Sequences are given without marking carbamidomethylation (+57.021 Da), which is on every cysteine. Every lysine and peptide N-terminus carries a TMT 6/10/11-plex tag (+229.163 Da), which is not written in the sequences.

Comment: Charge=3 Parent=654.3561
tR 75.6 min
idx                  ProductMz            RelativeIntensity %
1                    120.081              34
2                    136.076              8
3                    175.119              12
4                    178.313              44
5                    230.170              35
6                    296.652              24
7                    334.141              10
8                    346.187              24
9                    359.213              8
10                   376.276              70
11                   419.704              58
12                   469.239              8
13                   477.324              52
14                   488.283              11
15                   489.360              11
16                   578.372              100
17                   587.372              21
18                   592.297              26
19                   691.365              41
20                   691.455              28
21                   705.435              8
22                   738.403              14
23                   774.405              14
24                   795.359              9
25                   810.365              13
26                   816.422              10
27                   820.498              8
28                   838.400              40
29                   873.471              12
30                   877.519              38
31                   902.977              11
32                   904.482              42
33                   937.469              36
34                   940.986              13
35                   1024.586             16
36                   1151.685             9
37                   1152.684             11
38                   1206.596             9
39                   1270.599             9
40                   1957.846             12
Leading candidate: TNM[Oxidation]VM[Oxidation]VFGEITTK - 0.99
Molecular formula: C80[13C]8H147N17[15N]2O26S2 | Calculated monoisotopic mass: 1960.0415 Da | Explained intensity: 60% | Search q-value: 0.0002
Identified fragments: 120.081 imm F, 230.170 intact tag, 334.141 internal-FGE, 376.276 y1, 477.324 y2, 578.372 y3, 592.297 b3, 691.365 b4, 691.455 y4, 774.405 b5-CH4SO, 820.498 y5, 838.400 b5, 873.471 b6-CH4SO, 877.519 y6, 937.469 b6, 1024.586 y7, 1206.596 b9-CH4SO, 1270.599 b9

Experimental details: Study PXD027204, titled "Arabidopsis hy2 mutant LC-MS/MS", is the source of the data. Material from Arabidopsis thaliana was analysed. Seedlings lysed in urea/SDS buffer, FASP digestion, TMT6 labelling, offline pre-fractionation on Ultimate 3000, nano-LC-MS/MS on Orbitrap Fusion Lumos with EASY-nLC; Proteome Discoverer 2.1 and Scaffold Q+. Sample conditions: strain: Col-4; material: seedlings; genotype: wild type; medium: half-strength Murashige and Skoog, 1% sucrose, agar; fraction: 5. Protease: trypsin. Note that the data were acquired on Orbitrap Fusion Lumos with HCD fragmentation.